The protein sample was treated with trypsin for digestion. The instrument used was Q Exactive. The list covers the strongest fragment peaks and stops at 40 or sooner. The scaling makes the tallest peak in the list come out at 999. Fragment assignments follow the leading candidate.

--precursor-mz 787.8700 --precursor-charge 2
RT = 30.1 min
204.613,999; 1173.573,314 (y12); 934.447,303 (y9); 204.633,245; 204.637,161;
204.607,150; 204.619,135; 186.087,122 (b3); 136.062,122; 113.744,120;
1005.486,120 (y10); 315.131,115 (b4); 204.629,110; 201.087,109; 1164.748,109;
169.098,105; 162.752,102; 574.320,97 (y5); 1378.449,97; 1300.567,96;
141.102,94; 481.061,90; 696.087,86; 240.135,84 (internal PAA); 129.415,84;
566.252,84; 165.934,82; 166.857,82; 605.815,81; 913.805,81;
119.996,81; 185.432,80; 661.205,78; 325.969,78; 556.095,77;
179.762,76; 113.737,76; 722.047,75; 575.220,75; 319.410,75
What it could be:
1. GGAESPAAGSTDVQAEK (confidence 0.90)
PTMs: none
Calculated monoisotopic mass: 1573.7220 Da
Precursor mass error: +2.2 ppm
Intensity explained: 22%
Bonds covered: 6 of 16
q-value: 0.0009
Observed mass: 1573.725 Da